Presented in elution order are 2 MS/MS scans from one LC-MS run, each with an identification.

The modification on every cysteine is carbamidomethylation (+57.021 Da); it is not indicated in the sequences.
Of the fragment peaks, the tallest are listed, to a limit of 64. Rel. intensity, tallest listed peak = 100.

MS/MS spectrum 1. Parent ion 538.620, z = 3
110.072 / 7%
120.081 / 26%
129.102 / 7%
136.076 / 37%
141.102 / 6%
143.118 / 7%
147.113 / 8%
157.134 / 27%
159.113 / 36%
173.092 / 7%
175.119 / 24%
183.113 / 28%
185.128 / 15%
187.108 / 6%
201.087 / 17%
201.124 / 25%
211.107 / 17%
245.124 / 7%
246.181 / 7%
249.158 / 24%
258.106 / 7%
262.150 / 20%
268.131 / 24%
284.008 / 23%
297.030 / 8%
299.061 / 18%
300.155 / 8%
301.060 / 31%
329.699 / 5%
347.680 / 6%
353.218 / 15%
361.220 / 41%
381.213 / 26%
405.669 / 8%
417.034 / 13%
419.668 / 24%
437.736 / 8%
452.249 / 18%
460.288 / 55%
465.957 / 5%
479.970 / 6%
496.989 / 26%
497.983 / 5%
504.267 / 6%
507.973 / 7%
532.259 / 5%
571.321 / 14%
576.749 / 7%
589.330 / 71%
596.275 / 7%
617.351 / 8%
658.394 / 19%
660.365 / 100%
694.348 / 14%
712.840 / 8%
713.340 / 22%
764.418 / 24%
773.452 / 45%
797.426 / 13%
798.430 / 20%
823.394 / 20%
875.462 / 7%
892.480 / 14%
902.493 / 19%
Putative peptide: [Acetyl]-SVGLANQELAEVVSR
Certainty: 99%
Formula: C68H116N20O25; Intensity explained: 56%; Neutral mass: 1612.838 Da
Assigned peaks: [(175.119, "y(1)"), (262.150, "y(2)"), (361.220, "y(3)"), (460.288, "y(4)"), (589.330, "y(5)"), (660.365, "y(6)"), (773.452, "y(7)"), (902.493, "y(8)"), (245.124, "y(2)-NH3"), (571.321, "y(5)-H2O"), (211.107, "b(2)-H2O"), (268.131, "b(3)-H2O"), (381.213, "b(4)-H2O"), (452.249, "b(5)-H2O"), (694.348, "b(7)-H2O"), (823.394, "b(8)-H2O"), (201.124, "a(2)"), (157.134, "internal LA-CO"), (159.113, "internal VS-CO"), (173.092, "internal AE-CO"), (185.128, "internal LA"), (187.108, "internal VS"), (201.087, "internal AE"), (258.106, "internal QE"), (300.155, "internal AEV")]

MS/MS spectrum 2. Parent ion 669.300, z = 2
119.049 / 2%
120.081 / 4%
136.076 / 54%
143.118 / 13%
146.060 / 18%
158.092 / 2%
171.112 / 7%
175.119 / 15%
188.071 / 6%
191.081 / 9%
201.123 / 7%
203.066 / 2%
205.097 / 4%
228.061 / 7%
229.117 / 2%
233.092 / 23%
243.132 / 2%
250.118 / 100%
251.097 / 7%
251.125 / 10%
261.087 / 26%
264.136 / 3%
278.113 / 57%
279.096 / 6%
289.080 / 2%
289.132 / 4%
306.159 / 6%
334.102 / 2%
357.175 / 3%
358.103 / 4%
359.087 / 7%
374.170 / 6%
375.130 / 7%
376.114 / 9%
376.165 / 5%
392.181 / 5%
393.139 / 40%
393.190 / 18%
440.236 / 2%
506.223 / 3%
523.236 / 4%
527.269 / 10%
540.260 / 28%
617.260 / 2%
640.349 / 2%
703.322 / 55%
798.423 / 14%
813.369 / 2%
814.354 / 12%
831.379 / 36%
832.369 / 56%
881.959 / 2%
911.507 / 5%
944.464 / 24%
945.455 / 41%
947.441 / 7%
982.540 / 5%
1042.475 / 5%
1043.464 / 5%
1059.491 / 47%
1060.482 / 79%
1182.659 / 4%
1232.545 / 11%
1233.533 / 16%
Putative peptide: NYDIQYFSMR via the M+1 peak
Certainty: 90%
Formula: C60H85N15O18S; Intensity explained: 59%; Neutral mass: 1336.585 Da (M+1 peak)
Assigned peaks: [(175.119, "y(1)"), (306.159, "y(2)"), (393.190, "y(3)"), (540.260, "y(4)"), (703.322, "y(5)"), (831.379, "y(6)"), (944.464, "y(7)"), (1059.491, "y(8)"), (278.113, "b(2)"), (393.139, "b(3)"), (506.223, "b(4)"), (158.092, "y(1)-NH3"), (289.132, "y(2)-NH3"), (376.165, "y(3)-NH3"), (523.236, "y(4)-NH3"), (813.369, "y(6)-H2O"), (814.354, "y(6)-NH3"), (261.087, "b(2)-NH3"), (375.130, "b(3)-H2O"), (376.114, "b(3)-NH3"), (617.260, "b(5)-NH3"), (250.118, "a(2)"), (201.123, "internal DI-CO"), (229.117, "internal DI"), (279.096, "internal YD"), (357.175, "internal DIQ"), (392.181, "internal YDI"), (120.081, "imm F"), (136.076, "imm Y")]

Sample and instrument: Sample species: Homo sapiens. Digestion was done with trypsin. MS2 fragmentation method: HCD.